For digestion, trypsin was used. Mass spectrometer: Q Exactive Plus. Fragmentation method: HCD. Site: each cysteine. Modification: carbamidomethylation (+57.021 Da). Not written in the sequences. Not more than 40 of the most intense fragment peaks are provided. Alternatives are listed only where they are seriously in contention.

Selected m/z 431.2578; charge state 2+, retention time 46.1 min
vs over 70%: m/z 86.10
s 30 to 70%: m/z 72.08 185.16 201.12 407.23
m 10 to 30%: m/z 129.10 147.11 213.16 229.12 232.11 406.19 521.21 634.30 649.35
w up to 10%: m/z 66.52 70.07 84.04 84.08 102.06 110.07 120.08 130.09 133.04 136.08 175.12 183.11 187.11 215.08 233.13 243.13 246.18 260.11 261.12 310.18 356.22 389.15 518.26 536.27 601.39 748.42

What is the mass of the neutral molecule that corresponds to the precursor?
Mass (neutral) 860.501 Da, computed as (m/z − 1.00728) × 2.

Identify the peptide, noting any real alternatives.
LVIEPYK
P(correct): 99%

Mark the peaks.
147.11 = y1, 310.18 = y2, 407.23 = y3, 536.27 = y4, 649.35 = y5, 748.42 = y6, 213.16 = b2, 129.10 = y1-H2O, 130.09 = y1-NH3, 518.26 = y4-H2O, 185.16 = a2, 243.13 = int IE, 261.12 = int PY, 70.07 = imm(P), 72.08 = imm(V), 84.04 = imm(E-H2O), 84.08 = imm(K-NH3), 86.10 = imm(L/I), 102.06 = imm(E), 136.08 = imm(Y)